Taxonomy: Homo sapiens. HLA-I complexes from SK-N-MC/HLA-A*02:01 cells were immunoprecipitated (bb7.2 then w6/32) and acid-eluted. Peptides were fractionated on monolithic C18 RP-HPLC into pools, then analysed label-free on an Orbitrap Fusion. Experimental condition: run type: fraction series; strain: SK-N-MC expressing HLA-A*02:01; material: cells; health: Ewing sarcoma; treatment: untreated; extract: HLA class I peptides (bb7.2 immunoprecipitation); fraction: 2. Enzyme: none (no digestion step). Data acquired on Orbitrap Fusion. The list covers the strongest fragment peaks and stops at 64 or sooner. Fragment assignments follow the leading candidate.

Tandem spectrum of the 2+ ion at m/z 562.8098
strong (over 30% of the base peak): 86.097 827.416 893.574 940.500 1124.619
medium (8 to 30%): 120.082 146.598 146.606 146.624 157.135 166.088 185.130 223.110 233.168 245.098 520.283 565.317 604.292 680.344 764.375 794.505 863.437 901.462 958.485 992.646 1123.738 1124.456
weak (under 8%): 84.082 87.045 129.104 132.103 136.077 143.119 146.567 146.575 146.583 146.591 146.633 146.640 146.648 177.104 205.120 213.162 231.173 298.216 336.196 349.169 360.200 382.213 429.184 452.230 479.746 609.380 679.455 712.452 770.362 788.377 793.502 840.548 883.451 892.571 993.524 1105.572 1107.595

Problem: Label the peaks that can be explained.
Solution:
132.103,y1
565.317,y4
680.344,y5
827.416,y6
940.500,y7
185.130,b2
298.216,b3
993.524,b8
157.135,a2
1124.619,precursor
86.097,imm. L/I
120.082,imm. F
136.077,imm. Y

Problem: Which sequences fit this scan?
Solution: ALLFDNRYL
Estimated confidence: firm, 99%
Other contenders: -

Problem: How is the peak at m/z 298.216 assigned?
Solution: What appears at m/z 298.216 is b3, namely the first 3 residues (ALL), charge 1+.

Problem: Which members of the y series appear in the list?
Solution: y1, y4, y5, y6 and y7.